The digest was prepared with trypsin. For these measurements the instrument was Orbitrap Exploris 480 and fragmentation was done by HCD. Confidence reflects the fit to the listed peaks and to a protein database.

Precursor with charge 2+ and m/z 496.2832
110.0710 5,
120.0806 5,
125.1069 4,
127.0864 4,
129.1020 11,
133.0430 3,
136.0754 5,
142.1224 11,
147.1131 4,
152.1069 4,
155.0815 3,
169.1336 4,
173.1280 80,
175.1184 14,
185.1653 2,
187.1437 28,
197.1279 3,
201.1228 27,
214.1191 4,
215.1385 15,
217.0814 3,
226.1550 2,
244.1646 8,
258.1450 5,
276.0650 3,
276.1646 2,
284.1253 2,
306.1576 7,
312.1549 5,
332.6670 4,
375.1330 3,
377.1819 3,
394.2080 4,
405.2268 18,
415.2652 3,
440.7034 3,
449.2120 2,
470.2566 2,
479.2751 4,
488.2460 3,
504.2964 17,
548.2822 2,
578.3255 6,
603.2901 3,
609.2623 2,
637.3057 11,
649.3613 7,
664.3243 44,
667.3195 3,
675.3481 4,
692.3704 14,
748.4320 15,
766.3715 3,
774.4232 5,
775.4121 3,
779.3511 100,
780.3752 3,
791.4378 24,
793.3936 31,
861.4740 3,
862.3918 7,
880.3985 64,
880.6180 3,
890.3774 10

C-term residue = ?
K (lysine).

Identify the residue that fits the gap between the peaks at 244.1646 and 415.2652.
Peak-to-peak difference 171.1006; matches lysine (K) with carbamylation, residue mass 171.1008.

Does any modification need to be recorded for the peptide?
Yes. To be listed: carbamylation on K6.

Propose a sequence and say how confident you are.
SIVNYK[Carbamyl]PK
Chance of being right: 90%
Could also be: none

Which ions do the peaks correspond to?
129.1020 is y1-H2O, 136.0754 is Imm-Y, 147.1131 is y1, 173.1280 is a2, 201.1228 is b2, 226.1550 is y2-H2O, 244.1646 is y2, 377.1819 is internal-VNY, 415.2652 is y3, 449.2120 is internal-NYK[Carbamyl], 548.2822 is internal-VNYK[Carbamyl], 578.3255 is y4, 675.3481 is y5-NH3, 692.3704 is y5, 791.4378 is y6

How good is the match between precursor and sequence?
The calculated m/z comes out at 496.2822, for an error of +2.0 ppm.